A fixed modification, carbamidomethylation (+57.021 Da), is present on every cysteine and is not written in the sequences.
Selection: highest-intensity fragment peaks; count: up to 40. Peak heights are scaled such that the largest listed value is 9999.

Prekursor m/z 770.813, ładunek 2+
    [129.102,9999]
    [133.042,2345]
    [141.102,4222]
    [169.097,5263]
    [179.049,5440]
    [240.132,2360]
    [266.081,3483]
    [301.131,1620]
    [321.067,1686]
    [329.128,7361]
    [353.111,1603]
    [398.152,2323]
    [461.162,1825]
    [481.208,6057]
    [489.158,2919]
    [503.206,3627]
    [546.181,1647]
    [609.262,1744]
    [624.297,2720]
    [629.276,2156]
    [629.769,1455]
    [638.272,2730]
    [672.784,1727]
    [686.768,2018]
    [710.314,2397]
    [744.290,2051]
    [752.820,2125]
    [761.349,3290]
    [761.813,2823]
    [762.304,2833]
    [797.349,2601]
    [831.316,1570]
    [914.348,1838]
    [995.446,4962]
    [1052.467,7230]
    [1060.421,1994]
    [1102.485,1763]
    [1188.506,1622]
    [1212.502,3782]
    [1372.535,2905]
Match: PACCGPTSTQKSSC
Posterior probability: 99%
Not ruled out: none close
PTMs: only the fixed ones
Formula: C58H97N19O24S3
Order not fixed by the main ion series: P1-A2, P6-T7
Annotated peaks: 133.042 (immonium C(cam)) | 141.102 (a_2) | 169.097 (b_2) | 179.049 (y_1) | 266.081 (y_2) | 301.131 (a_3) | 321.067 (internal-CC) | 329.128 (b_3) | 353.111 (y_3) | 461.162 (a_4) | 481.208 (y_4) | 489.158 (b_4) | 546.181 (b_5) | 609.262 (y_5) | 629.276 (b_12-H2O++) | 629.769 (b_12-NH3++) | 638.272 (b_12++) | 672.784 (b_13-H2O++) | 686.768 (y_12++) | 710.314 (y_6) | 744.290 (b_7) | 761.813 (precursor-H2O++) | 762.304 (precursor-NH3++) | 797.349 (y_7) | 831.316 (b_8) | 914.348 (b_9-H2O) | 995.446 (y_9) | 1052.467 (y_10) | 1060.421 (b_10) | 1188.506 (b_11) | 1212.502 (y_11) | 1372.535 (y_12)

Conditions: Sample details: run type: standard. Fragmentation method: HCD. These are synthetic peptides, not a digest.